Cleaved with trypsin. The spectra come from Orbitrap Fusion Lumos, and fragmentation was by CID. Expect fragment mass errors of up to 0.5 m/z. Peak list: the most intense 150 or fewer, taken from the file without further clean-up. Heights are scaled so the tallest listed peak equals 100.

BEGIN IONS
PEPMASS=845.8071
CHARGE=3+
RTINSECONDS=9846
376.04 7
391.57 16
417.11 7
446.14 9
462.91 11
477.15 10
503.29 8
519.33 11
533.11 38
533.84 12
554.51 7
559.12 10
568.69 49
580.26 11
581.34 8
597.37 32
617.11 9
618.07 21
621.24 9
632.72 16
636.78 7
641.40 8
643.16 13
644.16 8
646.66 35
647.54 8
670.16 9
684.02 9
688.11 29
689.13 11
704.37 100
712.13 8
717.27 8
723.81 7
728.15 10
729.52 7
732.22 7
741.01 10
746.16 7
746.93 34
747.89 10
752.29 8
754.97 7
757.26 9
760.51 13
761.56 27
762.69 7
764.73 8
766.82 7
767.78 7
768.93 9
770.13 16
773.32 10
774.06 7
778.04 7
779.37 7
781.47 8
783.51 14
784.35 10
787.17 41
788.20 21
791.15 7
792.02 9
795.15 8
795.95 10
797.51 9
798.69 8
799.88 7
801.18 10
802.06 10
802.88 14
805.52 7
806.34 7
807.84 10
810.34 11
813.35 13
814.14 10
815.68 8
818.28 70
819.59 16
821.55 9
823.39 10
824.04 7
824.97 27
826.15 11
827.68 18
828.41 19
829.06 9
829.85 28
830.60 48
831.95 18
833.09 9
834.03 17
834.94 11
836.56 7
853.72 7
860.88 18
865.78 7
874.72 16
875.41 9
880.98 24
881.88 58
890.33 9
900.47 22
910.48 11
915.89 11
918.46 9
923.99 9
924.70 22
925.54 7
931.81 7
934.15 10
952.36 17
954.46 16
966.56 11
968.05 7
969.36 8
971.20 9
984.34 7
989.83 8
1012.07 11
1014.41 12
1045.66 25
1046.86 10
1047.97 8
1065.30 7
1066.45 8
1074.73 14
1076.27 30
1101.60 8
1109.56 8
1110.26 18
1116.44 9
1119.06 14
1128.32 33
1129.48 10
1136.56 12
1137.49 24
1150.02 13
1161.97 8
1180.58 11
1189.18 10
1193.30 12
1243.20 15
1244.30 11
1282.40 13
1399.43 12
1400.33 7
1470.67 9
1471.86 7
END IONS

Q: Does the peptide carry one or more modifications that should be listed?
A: Yes; a TMT 6/10/11-plex tag on the N-terminus.

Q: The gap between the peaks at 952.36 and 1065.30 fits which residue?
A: The spacing of 112.94 matches leucine or isoleucine (L/I), whose residue mass is 113.08.

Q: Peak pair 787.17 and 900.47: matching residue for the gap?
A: The observed gap, 113.30, agrees with the residue mass of leucine or isoleucine (L/I), 113.08.

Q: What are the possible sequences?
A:
1. [TMT6plex]-RPGLEGLLAGVDNNLVELEAAR | very strong, 99%

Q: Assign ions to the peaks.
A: 704.37 -> b12^2, 818.28 -> b14^2, 568.69 -> b9^2, 787.17 -> y7, 533.11 -> b8^2, 646.66 -> b11^2, 1128.32 -> y10, 597.37 -> b10^2, 688.11 -> y6, 761.56 -> b13^2, 1045.66 -> b18^2, 900.47 -> y8, 788.20 -> y7 13C, 1110.26 -> b19^2 or y10-H2O, 952.36 -> b7, 391.57 -> b5^2, 874.72 -> b15^2, 1136.56 -> b9 or b20-H2O^2, 1014.41 -> y9, 1399.43 -> y13, 689.13 -> y6 13C, 1129.48 -> y10 13C, 559.12 -> y5, 446.14 -> y4, 1470.67 -> y14, 1471.86 -> y14 13C, 1400.33 -> y13 13C, 1065.30 -> b8

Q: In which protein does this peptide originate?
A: E3 ubiquitin-protein ligase TRIM56 (TRIM56, Q9BRZ2), residues 213 to 234.

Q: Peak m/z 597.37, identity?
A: The ion b10^2 gives the peak at m/z 597.37; it corresponds to the first 10 residues (RPGLEGLLAG), charge 2+.

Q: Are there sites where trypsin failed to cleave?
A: Count: 0.